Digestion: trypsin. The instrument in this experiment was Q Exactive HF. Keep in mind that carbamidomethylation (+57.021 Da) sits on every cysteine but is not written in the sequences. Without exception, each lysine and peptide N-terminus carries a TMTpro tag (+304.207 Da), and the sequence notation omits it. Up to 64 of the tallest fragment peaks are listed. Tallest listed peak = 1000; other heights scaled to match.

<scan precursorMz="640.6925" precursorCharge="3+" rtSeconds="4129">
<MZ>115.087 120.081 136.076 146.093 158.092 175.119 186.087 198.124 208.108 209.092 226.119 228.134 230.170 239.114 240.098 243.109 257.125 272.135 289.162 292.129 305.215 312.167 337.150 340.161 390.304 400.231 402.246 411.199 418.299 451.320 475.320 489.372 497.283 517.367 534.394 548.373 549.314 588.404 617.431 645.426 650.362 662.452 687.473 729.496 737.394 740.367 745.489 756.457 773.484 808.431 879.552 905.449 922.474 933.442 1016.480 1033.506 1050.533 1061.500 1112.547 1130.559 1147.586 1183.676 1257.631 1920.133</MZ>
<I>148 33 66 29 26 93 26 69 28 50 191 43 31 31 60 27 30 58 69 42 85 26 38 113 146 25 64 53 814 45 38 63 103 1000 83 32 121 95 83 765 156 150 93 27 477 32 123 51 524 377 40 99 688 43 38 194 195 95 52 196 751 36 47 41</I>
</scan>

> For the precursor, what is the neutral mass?
The calculation (m/z − 1.00728) × 3 returns 1919.056 Da.

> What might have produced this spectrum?
LVQQPQNASTFINR (0.99)

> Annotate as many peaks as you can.
y1	175.119
y2	289.162
y3	402.246
y4	549.314
y5	650.362
y6	737.394
y7	808.431
y8	922.474
y9	1050.533
y10	1147.586
b1	418.299
b2	517.367
b3	645.426
b4	773.484
b8	1183.676
y1-NH3	158.092
y2-NH3	272.135
y8-NH3	905.449
y9-NH3	1033.506
y10-NH3	1130.559
y11-H2O	1257.631
b4-NH3	756.457
a1	390.304
a2	489.372
a3	617.431
a4	745.489
NA internal	186.087
QP-CO internal	198.124
QP internal	226.119
VQ internal	228.134
QN internal	243.109
QQ internal	257.125
PQN internal	340.161
PQNA internal	411.199
immonium F	120.081
cleaved tag	305.215